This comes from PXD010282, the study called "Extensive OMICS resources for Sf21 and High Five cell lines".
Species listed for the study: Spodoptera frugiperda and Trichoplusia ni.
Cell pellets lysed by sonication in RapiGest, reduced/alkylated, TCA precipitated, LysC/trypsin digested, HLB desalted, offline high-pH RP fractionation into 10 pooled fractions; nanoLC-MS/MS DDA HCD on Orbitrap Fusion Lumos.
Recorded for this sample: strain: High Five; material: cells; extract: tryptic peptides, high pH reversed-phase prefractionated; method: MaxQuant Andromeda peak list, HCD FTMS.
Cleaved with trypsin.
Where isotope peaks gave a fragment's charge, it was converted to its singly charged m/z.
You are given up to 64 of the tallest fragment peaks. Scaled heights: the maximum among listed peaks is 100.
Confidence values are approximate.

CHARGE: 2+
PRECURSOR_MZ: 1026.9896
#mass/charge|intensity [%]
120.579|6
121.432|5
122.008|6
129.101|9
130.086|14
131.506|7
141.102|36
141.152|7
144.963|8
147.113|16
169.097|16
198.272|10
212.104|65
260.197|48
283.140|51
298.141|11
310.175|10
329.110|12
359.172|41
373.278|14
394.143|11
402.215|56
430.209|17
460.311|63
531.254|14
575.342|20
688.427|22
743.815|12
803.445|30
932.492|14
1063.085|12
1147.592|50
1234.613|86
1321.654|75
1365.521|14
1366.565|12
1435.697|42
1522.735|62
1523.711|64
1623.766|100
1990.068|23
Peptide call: APNFTSNSSSQEDIDSLLK
Estimated confidence: 99%
Precursor mass error: -0.0 ppm | Bond coverage: 16 of 18 | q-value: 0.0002 | Observed mass: 2051.965 Da
Marked peaks:
| m/z | ion |
|---|---|
| 147.113 | y1 +K |
| 260.197 | y2 +L |
| 373.278 | y3 +L |
| 460.311 | y4 +S |
| 575.342 | y5 +D |
| 688.427 | y6 +I |
| 803.445 | y7 +D |
| 932.492 | y8 +E |
| 1147.592 | y10 +SQ |
| 1234.613 | y11 +S |
| 1321.654 | y12 +S |
| 1435.697 | y13 +N |
| 1522.735 | y14 +S |
| 1623.766 | y15 +T |
| 169.097 | b2 +AP |
| 283.140 | b3 +N |
| 430.209 | b4 +F |
| 531.254 | b5 +T |
| 129.101 | y1-H2O |
| 130.086 | y1-NH3 |
| 141.102 | a2 |
| 402.215 | a4 |
| 212.104 | int(PN) |
| 359.172 | int(PNF) |